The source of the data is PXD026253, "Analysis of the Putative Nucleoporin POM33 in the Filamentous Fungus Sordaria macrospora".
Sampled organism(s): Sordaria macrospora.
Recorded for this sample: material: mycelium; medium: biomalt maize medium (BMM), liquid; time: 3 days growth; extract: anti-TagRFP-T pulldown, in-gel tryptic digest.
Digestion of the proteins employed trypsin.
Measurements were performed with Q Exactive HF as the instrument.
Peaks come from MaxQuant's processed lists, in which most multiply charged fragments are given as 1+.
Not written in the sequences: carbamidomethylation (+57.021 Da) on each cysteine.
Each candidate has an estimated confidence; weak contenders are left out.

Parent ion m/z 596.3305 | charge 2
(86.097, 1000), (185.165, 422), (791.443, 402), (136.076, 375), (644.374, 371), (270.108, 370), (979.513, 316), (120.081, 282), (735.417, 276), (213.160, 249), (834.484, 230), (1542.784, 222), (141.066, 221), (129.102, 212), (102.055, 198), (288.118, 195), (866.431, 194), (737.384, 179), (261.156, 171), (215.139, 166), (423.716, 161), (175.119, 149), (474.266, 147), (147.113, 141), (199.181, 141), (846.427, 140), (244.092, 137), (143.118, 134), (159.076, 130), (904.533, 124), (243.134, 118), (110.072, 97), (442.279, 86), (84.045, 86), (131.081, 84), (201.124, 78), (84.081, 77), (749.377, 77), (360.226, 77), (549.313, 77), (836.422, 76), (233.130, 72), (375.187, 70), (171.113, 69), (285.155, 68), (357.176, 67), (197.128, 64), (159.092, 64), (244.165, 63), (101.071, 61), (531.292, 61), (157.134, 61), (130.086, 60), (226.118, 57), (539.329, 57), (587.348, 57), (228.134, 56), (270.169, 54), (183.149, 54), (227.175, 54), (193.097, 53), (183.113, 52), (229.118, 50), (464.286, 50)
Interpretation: VIIESGEFGLK
Conf.: probable
PTMs: none | Theoretical neutral mass: 1190.6547 Da | Mass error: -6.9 ppm | Intensity explained: 36% | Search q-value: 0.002 | From protein: Myosin type II heavy chain (SMACR_01243, A0A8S8ZIF4) | Protein positions: 1402-1412 | Taxon: Sordaria macrospora | Order taken from the database: V1-I2, S5-E7, F8-L10
Peak assignments: y1 at 147.113; y4 at 464.286; y7 at 737.384; y8 at 866.431; y9 at 979.513; b2 at 213.160; y1-H2O at 129.102; y1-NH3 at 130.086; a2 at 185.165; E-H2O immonium at 84.045; K-NH3 immonium at 84.081; L/I immonium at 86.097; E immonium at 102.055; F immonium at 120.081